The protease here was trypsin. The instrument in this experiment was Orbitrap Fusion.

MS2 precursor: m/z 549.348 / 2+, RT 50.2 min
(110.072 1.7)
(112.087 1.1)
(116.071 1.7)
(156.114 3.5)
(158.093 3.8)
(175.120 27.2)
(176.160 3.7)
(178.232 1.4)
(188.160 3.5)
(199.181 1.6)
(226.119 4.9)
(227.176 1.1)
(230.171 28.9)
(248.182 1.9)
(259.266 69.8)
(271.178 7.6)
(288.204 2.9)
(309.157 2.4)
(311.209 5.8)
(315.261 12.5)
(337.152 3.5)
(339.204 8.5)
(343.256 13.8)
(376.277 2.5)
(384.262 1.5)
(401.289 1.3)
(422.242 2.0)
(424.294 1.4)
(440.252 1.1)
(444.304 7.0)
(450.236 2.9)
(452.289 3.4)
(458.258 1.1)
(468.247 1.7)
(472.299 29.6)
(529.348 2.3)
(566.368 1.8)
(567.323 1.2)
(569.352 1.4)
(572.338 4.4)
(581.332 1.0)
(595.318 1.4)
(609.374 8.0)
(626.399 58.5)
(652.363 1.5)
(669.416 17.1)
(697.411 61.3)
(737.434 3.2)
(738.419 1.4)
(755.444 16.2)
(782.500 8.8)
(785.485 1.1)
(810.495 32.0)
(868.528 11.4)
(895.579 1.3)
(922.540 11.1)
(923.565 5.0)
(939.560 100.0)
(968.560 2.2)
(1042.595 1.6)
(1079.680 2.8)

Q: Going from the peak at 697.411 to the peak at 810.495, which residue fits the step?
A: That is a gap of 113.084, so it matches leucine or isoleucine (L/I) (residue mass 113.084).

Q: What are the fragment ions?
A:
y1	175.120
y2	288.204
y3	401.289
y5	529.348
y6	626.399
y7	755.444
b1	343.256
b2	472.299
b3	569.352
b5	697.411
b6	810.495
y1-NH3	158.093
y2-NH3	271.178
y3-NH3	384.262
y6-NH3	609.374
y7-H2O	737.434
y7-NH3	738.419
a1	315.261
a2	444.304
a5	669.416
a6	782.500
II-CO internal	199.181
PGA internal	226.119
II internal	227.176
PGAI internal	339.204
PGAII internal	452.289
imm(R-NH3)	112.087
cleaved tag	230.171

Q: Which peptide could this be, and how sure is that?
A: [TMT6plex]-IEPGAIIR
ID confidence: 0.99